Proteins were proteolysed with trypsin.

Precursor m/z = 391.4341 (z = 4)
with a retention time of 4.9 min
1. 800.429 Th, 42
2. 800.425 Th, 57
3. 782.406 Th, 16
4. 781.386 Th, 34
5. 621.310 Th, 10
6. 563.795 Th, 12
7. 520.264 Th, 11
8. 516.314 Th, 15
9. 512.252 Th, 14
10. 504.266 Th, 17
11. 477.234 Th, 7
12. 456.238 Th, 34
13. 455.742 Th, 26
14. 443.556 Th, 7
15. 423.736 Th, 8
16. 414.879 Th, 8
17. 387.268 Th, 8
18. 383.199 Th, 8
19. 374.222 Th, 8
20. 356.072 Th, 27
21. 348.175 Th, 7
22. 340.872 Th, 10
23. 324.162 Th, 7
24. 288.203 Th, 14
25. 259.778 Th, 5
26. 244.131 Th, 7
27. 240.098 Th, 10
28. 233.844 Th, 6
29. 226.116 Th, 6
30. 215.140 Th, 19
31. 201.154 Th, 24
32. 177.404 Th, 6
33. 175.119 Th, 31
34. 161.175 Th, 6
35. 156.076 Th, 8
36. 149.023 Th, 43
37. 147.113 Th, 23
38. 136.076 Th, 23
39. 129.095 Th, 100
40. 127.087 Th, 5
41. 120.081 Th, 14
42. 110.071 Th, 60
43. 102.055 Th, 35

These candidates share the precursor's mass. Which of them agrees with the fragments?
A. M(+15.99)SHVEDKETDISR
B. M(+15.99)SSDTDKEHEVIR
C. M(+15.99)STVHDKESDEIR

B, that is, M(+15.99)SSDTDKEHEVIR.

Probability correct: 99%
Assigned peaks: imm. E (102.055) | imm. H (110.071) | y1 (175.119) | y2 (288.203) | y6-17^2 (383.199) | y3 (387.268) | y11^3 (443.556) | y8-18^2 (504.266) | y4 (516.314) | y9^2 (563.795) | y10^2 (621.310) | y6 (782.406)